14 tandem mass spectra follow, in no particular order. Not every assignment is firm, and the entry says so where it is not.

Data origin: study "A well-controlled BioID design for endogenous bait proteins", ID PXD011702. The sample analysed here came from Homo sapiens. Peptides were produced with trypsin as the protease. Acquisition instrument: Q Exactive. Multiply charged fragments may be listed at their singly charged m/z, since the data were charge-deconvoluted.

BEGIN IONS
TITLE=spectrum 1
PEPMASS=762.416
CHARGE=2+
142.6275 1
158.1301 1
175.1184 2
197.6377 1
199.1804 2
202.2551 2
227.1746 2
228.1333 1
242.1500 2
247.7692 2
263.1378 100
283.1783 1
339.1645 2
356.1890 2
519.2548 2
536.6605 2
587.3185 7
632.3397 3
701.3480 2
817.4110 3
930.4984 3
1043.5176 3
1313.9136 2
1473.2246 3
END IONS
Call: YIQNLQGLFALPF (0.85); something else (0.15)
Modified residues: none
From protein: E3 ubiquitin-protein ligase TRIP12 (TRIP12, Q14669)
Peptide ends: one end was not made by the enzyme
Peak identities: 228.1333 = NL internal | 242.1500 = IQ internal | 263.1378 = y2 | 356.1890 = IQN internal | 519.2548 = b4 | 632.3397 = b5 | 817.4110 = b7 | 930.4984 = b8

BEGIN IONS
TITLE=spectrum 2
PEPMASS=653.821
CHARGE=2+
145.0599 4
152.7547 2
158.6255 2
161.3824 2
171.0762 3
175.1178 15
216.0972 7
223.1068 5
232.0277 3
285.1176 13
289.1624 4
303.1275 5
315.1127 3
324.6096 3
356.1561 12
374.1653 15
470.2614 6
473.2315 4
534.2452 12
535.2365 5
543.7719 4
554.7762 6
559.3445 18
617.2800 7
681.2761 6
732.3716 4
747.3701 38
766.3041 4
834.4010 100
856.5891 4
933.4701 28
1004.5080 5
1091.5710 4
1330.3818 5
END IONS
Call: SGASAVSGGSGVSQR (0.90)
Modified residues: none
Peak identities: 145.0599 = b2 | 175.1178 = y1 | 216.0972 = b3 | 285.1176 = b4-H2O | 303.1275 = b4 | 356.1561 = b5-H2O | 374.1653 = b5 | 473.2315 = b6 | 617.2800 = b8 | 747.3701 = y8 | 834.4010 = y9 | 933.4701 = y10 | 1004.5080 = y11

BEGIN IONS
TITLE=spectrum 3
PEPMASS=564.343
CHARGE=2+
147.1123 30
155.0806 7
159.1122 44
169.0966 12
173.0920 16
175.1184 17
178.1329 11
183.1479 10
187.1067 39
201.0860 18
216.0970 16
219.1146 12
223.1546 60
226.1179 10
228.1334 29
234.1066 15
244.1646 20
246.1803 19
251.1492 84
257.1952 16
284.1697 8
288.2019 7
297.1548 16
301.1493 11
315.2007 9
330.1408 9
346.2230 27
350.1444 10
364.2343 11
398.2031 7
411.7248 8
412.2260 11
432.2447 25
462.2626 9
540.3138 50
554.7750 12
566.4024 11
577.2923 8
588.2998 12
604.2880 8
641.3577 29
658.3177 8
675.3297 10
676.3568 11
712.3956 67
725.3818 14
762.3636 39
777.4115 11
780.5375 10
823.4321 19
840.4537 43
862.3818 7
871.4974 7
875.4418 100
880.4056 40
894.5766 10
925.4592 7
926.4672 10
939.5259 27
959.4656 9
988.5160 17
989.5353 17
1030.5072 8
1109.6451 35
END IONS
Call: KKPIVTINTN (0.45); something else (0.55)
Peak identities: 216.0970 = y2-H2O | 234.1066 = y2 | 257.1952 = b2 | 330.1408 = y3-H2O | 566.4024 = b5 | 780.5375 = b7 | 871.4974 = y8 | 894.5766 = b8

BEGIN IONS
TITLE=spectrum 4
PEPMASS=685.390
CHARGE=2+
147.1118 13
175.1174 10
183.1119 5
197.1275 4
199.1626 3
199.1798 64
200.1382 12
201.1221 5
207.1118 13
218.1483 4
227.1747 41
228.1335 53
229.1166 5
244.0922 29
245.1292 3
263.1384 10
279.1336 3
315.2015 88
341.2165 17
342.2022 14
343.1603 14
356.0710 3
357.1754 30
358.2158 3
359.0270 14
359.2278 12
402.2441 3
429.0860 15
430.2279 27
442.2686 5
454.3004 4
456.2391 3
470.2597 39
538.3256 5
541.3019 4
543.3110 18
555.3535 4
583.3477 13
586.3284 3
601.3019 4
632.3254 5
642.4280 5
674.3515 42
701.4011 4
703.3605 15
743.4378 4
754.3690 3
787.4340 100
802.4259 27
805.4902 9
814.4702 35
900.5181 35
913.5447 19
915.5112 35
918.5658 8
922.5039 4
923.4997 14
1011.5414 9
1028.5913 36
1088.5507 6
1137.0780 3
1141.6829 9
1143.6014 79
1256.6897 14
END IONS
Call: LLDQILMLDPAK (0.99)
Modified residues: none
From protein: Serine/threonine-protein kinase PRP4 homolog (PRP4K, Q13523)
Peptide ends: one end was not made by the enzyme
Peak identities: 147.1118 = y1 | 199.1798 = a2 | 200.1382 = y2-H2O | 201.1221 = y2-NH3 | 218.1483 = y2 | 227.1747 = b2 | 229.1166 = LD internal | 244.0922 = DQ internal | 245.1292 = LM internal | 315.2015 = y3 | 342.2022 = b3 | 357.1754 = LDQ internal | 358.2158 = ILM internal | 430.2279 = y4 | 470.2597 = b4 | 543.3110 = y5 | 583.3477 = b5 | 674.3515 = y6 | 787.4340 = y7 | 900.5181 = y8 | 1011.5414 = y9-NH3 | 1143.6014 = y10 | 1256.6897 = y11

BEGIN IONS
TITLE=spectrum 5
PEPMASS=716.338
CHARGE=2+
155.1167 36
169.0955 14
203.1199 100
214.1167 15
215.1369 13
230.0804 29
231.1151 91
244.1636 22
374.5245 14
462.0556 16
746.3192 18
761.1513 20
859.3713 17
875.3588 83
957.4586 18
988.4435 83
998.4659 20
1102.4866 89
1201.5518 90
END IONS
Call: VMVNLEDEEEPK (0.99)
Modified residues: none
From protein: Thioredoxin domain-containing protein 12 (TXNDC12, O95881)
Peptide ends: one end was not made by the enzyme
Peak identities: 203.1199 = a2 | 214.1167 = VN internal | 231.1151 = b2 | 244.1636 = y2 | 746.3192 = y6 | 875.3588 = y7 | 988.4435 = y8 | 1102.4866 = y9 | 1201.5518 = y10

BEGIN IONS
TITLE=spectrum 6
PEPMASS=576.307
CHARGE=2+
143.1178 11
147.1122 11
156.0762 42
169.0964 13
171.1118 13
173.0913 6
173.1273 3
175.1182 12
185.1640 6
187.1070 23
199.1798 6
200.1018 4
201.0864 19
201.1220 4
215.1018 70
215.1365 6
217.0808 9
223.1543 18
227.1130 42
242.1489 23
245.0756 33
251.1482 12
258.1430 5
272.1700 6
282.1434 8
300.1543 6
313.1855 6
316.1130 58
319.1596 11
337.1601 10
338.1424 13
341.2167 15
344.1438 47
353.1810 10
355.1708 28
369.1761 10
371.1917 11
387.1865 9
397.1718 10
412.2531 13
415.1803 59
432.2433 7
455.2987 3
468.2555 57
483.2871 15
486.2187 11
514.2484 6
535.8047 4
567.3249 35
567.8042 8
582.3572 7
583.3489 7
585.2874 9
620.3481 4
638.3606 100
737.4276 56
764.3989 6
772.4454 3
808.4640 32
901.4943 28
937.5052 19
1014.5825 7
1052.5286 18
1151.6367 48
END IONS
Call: VDEAVAVLQAH (0.99)
Modified residues: none
Peptide ends: one end was not made by the enzyme
Peak identities: 143.1178 = AV-CO internal | 156.0762 = y1 | 171.1118 = AV internal | 173.0913 = EA-CO internal | 187.1070 = a2 | 200.1018 = QA internal | 201.0864 = EA internal | 215.1018 = b2 | 217.0808 = DE-CO internal | 227.1130 = y2 | 242.1489 = LQ internal | 245.0756 = DE internal | 282.1434 = EAV-H2O internal | 300.1543 = EAV internal | 313.1855 = LQA internal | 316.1130 = DEA internal | 337.1601 = y3-H2O | 338.1424 = y3-NH3 | 341.2167 = VLQ internal | 344.1438 = b3 | 355.1708 = y3 | 371.1917 = EAVA internal | 387.1865 = a4 | 397.1718 = b4-H2O | 412.2531 = AVLQ internal | 415.1803 = b4 | 468.2555 = y4 | 514.2484 = b5 | 567.3249 = y5 | 585.2874 = b6 | 638.3606 = y6 | 737.4276 = y7 | 808.4640 = y8 | 937.5052 = y9 | 1052.5286 = y10

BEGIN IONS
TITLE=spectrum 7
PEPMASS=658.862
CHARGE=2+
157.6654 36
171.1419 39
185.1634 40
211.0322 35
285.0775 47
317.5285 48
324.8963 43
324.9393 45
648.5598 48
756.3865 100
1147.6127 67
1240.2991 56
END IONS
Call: unidentified

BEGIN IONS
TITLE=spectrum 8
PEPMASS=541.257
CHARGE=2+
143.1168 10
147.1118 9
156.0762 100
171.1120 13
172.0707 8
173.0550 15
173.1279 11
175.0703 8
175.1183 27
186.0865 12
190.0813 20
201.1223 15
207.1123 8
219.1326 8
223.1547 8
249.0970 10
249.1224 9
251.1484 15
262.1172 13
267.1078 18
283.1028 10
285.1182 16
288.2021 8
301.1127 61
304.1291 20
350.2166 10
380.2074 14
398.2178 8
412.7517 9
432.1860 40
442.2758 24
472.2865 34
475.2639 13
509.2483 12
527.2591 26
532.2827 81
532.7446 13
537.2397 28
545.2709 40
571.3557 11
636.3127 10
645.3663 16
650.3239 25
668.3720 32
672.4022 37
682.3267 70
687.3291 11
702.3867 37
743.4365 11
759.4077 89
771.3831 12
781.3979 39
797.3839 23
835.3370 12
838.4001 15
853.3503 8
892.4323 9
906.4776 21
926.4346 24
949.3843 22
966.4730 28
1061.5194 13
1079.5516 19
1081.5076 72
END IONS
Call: DGQVHLFEH (0.99)
Modified residues: none
From protein: WD repeat-containing protein 43 (WDR43, Q15061)
Peptide ends: one end was not made by the enzyme
Peak identities: 156.0762 = y1 | 173.0550 = b2 | 267.1078 = y2-H2O | 283.1028 = b3-H2O | 285.1182 = y2 | 301.1127 = b3 | 350.2166 = VHL internal | 398.2178 = HLF internal | 432.1860 = y3 | 509.2483 = a5 | 527.2591 = y4-H2O | 532.7446 = precursor-NH3 2+ | 537.2397 = b5 | 545.2709 = y4 | 650.3239 = b6 | 682.3267 = y5 | 781.3979 = y6 | 797.3839 = b7 | 892.4323 = y7-NH3 | 926.4346 = b8 | 966.4730 = y8 | 1081.5076 = precursor

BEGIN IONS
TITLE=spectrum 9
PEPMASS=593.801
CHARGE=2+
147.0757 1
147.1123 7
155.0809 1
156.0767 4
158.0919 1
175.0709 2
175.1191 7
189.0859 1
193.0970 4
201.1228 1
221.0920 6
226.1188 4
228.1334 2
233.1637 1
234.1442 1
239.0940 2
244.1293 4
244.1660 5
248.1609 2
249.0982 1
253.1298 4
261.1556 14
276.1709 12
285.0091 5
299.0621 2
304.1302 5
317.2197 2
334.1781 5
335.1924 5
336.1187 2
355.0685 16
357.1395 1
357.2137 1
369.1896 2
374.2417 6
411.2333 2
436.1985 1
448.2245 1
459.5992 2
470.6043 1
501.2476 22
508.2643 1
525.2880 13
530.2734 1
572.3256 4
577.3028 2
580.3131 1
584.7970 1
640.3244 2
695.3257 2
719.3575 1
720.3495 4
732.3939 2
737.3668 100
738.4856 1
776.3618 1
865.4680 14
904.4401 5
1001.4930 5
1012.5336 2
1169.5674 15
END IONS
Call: SSFKPDNHVR (0.99)
Modified residues: none
From protein: Protein PRRC2C (PRRC2C, Q9Y520)
Peptide ends: one end was not made by the enzyme
Peak identities: 147.0757 = a2 | 158.0919 = y1-NH3 | 175.0709 = b2 | 175.1191 = y1 | 276.1709 = FK internal | 304.1302 = b3-H2O | 369.1896 = y6 2+ | 508.2643 = y4-NH3 | 525.2880 = y4 | 584.7970 = precursor-H2O 2+ | 640.3244 = y5 | 719.3575 = y6-H2O | 720.3495 = y6-NH3 | 737.3668 = y6 | 776.3618 = b7 | 865.4680 = y7 | 1012.5336 = y8

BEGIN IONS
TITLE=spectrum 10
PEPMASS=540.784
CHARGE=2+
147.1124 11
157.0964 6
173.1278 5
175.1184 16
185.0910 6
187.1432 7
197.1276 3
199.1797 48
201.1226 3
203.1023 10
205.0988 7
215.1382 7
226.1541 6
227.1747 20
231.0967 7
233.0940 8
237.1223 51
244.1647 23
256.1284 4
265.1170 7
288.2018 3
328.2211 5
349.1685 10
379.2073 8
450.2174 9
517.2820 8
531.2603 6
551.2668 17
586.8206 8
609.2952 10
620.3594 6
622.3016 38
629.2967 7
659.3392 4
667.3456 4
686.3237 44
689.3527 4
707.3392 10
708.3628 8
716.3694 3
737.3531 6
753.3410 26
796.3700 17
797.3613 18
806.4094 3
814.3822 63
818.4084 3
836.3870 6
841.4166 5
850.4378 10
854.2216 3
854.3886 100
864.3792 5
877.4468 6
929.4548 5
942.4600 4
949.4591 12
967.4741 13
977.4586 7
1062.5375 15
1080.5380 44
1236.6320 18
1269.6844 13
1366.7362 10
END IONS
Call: LLTMATTSDK (0.99)
Modified residues: none
From protein: TP53-binding protein 1 (TP53BP1, Q12888)
Peptide ends: one end was not made by the enzyme
Peak identities: 147.1124 = y1 | 199.1797 = a2 | 227.1747 = b2 | 328.2211 = b3 | 349.1685 = y3 | 450.2174 = y4 | 551.2668 = y5 | 622.3016 = y6 | 753.3410 = y7 | 854.3886 = y8 | 949.4591 = y9-H2O | 967.4741 = y9

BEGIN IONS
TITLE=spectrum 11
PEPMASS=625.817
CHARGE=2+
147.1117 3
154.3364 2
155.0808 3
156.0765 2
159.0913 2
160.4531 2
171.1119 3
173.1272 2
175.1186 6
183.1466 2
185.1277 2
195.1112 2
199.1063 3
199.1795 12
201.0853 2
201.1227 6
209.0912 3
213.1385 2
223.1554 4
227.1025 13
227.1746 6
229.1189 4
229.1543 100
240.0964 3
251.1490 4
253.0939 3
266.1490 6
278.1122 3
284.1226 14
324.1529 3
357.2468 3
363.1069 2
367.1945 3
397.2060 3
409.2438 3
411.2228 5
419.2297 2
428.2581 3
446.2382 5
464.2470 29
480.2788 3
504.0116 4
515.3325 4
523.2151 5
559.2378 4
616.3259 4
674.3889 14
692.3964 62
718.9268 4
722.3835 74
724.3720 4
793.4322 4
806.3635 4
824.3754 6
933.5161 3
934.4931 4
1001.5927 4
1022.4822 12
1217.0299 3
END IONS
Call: SSTGPEPPAPTPL (0.55); something else (0.45)
Peak identities: 155.0808 = GP internal | 171.1119 = PT-CO internal | 195.1112 = PP internal | 199.1063 = PT internal | 209.0912 = PE-H2O internal | 227.1025 = PE internal | 229.1543 = y2 | 266.1490 = PPA internal | 284.1226 = GPE internal | 324.1529 = PEP internal | 367.1945 = PAPT internal | 409.2438 = y4-H2O | 464.2470 = PPAPT internal | 480.2788 = y5-H2O | 559.2378 = b6 | 674.3889 = y7-H2O | 692.3964 = y7 | 806.3635 = b9-H2O | 824.3754 = b9 | 1022.4822 = b11

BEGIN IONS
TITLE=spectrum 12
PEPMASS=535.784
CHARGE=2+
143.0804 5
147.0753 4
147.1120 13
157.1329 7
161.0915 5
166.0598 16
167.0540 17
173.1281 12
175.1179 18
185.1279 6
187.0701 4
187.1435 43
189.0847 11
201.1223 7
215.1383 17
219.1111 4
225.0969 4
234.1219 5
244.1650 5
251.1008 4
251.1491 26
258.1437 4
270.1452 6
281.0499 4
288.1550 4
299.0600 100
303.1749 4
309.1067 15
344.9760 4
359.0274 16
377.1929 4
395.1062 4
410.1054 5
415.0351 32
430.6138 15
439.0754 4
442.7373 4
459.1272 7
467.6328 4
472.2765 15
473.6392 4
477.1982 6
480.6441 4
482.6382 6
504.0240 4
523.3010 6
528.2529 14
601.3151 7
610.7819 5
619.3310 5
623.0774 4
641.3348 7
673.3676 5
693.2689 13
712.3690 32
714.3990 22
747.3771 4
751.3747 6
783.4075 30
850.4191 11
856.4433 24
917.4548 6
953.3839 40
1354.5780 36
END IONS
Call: SSLAALHSER (0.85); something else (0.15)
Modified residues: none
From protein: Genetic suppressor element 1 (GSE1, Q14687)
Peptide ends: one end was not made by the enzyme
Peak identities: 147.0753 = a2 | 175.1179 = y1 | 270.1452 = b3-H2O | 288.1550 = b3 | 528.2529 = y4 | 641.3348 = y5 | 712.3690 = y6 | 783.4075 = y7

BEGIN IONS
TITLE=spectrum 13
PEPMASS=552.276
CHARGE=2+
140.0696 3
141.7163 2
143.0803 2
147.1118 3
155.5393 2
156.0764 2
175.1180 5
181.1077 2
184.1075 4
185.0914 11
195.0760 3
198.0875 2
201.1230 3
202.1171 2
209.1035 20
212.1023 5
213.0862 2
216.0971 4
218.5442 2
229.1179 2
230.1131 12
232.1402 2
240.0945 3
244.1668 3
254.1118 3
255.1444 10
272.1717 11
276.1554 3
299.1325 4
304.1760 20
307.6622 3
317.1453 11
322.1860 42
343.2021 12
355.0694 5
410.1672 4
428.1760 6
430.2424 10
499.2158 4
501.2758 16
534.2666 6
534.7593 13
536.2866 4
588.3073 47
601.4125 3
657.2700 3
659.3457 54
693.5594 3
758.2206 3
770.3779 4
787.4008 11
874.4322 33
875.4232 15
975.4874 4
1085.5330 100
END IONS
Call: QTSQASASAPR (0.99)
Modified residues: none
From protein: E1A-binding protein p400 (EP400, Q96L91)
Peptide ends: one end was not made by the enzyme
Peak identities: 175.1180 = y1 | 198.0875 = SQ-H2O internal | 202.1171 = a2 | 212.1023 = b2-H2O | 213.0862 = b2-NH3 | 216.0971 = SQ internal | 230.1131 = b2 | 255.1444 = y2-NH3 | 272.1717 = y2 | 299.1325 = b3-H2O | 317.1453 = b3 | 343.2021 = y3 | 428.1760 = b4-NH3 | 430.2424 = y4 | 499.2158 = b5-NH3 | 501.2758 = y5 | 588.3073 = y6 | 659.3457 = y7 | 770.3779 = y8-NH3 | 787.4008 = y8 | 874.4322 = y9 | 975.4874 = y10

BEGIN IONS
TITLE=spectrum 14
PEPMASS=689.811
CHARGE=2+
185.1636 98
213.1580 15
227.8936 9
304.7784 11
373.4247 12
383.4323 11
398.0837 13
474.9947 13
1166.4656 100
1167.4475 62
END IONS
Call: none found